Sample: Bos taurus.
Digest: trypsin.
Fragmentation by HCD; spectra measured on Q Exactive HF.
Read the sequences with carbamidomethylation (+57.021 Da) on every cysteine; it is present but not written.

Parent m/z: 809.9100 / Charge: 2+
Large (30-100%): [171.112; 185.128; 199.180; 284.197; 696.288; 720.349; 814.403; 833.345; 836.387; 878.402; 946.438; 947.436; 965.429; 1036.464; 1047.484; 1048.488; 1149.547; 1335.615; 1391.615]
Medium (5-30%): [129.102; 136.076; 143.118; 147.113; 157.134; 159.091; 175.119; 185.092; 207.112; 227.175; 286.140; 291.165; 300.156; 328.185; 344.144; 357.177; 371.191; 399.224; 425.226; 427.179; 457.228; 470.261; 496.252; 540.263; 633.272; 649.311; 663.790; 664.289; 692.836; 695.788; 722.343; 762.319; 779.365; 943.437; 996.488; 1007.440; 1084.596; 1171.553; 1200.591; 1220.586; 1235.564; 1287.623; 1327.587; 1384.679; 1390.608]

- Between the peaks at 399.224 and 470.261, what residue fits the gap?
  Subtraction gives 71.037, which matches the residue mass of alanine (A) (71.037).

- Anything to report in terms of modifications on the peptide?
  No reportable modification.

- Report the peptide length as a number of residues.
  16 residues in total.

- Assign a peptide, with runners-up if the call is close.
  LAVDALAEGGPEAYSR
Confidence in the match: confident, 99%

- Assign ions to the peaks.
  imm. Y at 136.076; a2 at 157.134; y1 at 175.119; b2 at 185.128; b3 at 284.197; internal-AVD at 286.140; internal-DAL at 300.156; internal-AVDA at 357.177; internal-DALA at 371.191; b4 at 399.224; b5 at 470.261; y4 at 496.252; y6 at 722.343; y7 at 779.365; y8 at 836.387; y9 at 965.429; y10 at 1036.464; y11 at 1149.547; y12 at 1220.586; y13 at 1335.615
Likely co-fragmented peptide: ILDDLTIAESNCPR (2+), giving b2 at 227.175; b4 at 457.228; y5 at 633.272; y6 at 762.319; y8 at 946.438; y9 at 1047.484